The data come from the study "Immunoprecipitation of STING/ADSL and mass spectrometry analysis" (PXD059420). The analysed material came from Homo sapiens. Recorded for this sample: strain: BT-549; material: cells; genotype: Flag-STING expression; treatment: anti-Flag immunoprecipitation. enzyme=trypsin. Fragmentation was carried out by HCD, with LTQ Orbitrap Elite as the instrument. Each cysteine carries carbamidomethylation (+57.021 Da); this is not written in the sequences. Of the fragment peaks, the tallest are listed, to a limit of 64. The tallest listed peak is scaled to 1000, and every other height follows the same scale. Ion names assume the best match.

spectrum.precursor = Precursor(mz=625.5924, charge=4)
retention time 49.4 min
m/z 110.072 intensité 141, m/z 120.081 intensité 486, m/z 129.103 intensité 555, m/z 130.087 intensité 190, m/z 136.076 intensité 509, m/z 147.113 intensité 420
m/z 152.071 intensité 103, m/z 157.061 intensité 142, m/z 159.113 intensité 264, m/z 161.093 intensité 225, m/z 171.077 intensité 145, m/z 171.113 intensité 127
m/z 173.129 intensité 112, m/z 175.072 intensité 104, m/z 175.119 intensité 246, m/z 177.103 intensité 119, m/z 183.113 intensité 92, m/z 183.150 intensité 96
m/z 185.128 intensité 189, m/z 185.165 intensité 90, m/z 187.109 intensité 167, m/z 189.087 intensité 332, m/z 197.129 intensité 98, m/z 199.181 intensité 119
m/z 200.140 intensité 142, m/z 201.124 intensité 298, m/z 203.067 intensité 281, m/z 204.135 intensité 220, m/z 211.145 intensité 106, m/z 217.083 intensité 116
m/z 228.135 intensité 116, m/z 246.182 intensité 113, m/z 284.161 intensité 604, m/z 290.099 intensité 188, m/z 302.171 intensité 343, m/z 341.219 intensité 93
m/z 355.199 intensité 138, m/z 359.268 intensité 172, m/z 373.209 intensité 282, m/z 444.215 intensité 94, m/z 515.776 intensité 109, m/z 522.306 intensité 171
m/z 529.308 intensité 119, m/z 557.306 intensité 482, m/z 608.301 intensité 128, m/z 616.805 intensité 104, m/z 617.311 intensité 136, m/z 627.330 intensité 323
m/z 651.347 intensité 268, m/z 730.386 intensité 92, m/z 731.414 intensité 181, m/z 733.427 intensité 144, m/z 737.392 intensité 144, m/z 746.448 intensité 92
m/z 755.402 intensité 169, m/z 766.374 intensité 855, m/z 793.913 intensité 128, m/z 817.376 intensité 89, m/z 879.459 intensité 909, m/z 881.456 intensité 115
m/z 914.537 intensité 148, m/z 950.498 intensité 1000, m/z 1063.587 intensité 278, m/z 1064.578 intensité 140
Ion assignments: 147.11 is y(1) +K | 204.14 is y(2) +G | 746.45 is y(7) | 914.54 is y(9) +PA | 444.22 is b(4) | 557.31 is b(5) +L | 755.40 is b(7) +PT | 129.10 is y(1)-H2O | 130.09 is y(1)-NH3 | 187.11 is y(2)-NH3 | 1063.59 is y(20)-NH3 2+ | 737.39 is b(7)-H2O | 529.31 is a(5) | 110.07 is immonium H | 120.08 is immonium F
Match: ERASLPTLGFTHFQPAQLTTVGK
Estimated confidence: 0.90
Elemental formula: C113H179N31O33 | Bond coverage: 7 of 22 | Species: Homo sapiens | Stretches of unproven order: E1-S4, P6-T7, L8-Q14, P15-A16, Q17-V21
Apparently also in the isolation window: TSLALDESLFR, 2+, precursor 626.34. Ions: 175.12 is y(1) | 189.09 is b(2) | 302.17 is b(3) | 373.21 is b(4) | 522.31 is y(4) | 651.35 is y(5) | 766.37 is y(6) | 879.46 is y(7) | 950.50 is y(8)